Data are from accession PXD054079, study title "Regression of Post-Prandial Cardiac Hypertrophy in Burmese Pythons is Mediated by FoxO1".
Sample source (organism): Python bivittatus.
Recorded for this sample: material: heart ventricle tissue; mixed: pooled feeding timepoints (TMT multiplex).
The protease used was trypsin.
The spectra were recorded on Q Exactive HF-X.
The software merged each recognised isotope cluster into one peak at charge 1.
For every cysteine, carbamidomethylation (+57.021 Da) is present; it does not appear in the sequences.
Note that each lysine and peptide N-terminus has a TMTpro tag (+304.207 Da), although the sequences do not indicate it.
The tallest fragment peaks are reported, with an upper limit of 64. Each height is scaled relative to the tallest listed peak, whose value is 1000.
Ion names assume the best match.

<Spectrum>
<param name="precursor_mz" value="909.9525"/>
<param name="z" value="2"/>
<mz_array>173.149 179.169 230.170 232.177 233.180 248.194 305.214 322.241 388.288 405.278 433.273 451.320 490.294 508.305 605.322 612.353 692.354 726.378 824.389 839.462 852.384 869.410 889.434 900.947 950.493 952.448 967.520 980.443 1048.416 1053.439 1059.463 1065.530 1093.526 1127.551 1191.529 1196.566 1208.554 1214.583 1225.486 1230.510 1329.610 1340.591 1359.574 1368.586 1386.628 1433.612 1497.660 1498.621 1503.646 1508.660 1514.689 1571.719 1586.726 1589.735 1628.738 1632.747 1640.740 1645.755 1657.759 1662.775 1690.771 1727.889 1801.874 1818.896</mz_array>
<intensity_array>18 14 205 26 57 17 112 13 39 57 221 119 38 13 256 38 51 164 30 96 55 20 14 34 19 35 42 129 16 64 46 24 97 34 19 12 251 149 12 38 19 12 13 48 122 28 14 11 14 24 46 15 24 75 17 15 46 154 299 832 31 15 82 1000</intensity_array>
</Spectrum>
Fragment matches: {"451.320": "y1+ +K", "726.378": "y3+ +DC", "839.462": "y4+ +L", "967.520": "y5+ +Q", "1127.551": "y6+ +C", "1214.583": "y7+ +S", "1329.610": "y8+ +D", "1386.628": "y9+ +G", "433.273": "b1+ +Q", "490.294": "b2+ +G", "605.322": "b3+ +D", "692.354": "b4+ +S", "852.384": "b5+ +C", "980.443": "b6+ +Q", "1093.526": "b7+ +L", "1208.554": "b8+ +D", "1368.586": "b9+ +C", "950.493": "y5-NH3+", "1196.566": "y7-H2O+", "1191.529": "b8-NH3+", "405.278": "a1+", "824.389": "a5+", "952.448": "a6+", "1065.530": "a7+", "1340.591": "a9+", "900.947": "parent-H2O++", "1818.896": "parent+", "305.214": "tag ion"}
ID: QGDSCQLDCK, high, 99%
Formula: C61[13C]14H125N17[15N]4O26S2
Theoretical neutral mass: 1817.8897 Da
Share of listed intensity explained: 57%
Bonds covered: 9 of 9
Species: Python bivittatus
Precursor neutral mass: 1817.890 Da
Stretches of unproven order: none